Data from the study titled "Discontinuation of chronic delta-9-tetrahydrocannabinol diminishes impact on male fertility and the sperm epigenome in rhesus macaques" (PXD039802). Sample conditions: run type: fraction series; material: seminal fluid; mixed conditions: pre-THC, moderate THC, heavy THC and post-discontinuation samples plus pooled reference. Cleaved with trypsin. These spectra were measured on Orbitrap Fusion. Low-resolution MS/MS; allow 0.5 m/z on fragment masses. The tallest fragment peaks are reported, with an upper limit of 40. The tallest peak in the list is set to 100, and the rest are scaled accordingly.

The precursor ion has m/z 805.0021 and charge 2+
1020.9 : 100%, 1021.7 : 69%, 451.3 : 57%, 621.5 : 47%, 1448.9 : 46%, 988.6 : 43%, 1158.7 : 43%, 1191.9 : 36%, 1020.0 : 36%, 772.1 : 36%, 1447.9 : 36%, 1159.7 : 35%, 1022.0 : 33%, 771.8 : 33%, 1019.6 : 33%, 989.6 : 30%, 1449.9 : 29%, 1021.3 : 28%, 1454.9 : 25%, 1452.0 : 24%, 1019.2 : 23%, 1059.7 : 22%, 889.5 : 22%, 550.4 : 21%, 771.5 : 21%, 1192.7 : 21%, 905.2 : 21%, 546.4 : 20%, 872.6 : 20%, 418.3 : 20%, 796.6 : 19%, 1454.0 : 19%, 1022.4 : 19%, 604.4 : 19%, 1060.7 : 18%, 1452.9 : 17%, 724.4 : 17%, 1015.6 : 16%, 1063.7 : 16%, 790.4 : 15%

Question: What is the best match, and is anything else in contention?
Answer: {"[+304.2071]-IQGSQAVAVK[+304.2071]": "99%"}

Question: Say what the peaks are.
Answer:
y1	451.3
y3	621.5
b7	988.6
b9	1158.7
y9	1191.9
b9 isotope	1159.7
b7 isotope	989.6
b8	1059.7
b6	889.5
y2	550.4
y9 isotope	1192.7
b2	546.4
b6-NH3	872.6
b1	418.3
y3-NH3	604.4
b8 isotope	1060.7
y8	1063.7

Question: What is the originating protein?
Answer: Podocalyxin (PODXL, A0A5F7ZB91), residues 366 to 375.

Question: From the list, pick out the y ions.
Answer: y1, y2, y3, y8 and y9.

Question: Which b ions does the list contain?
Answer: b1, b2, b6, b7, b8 and b9.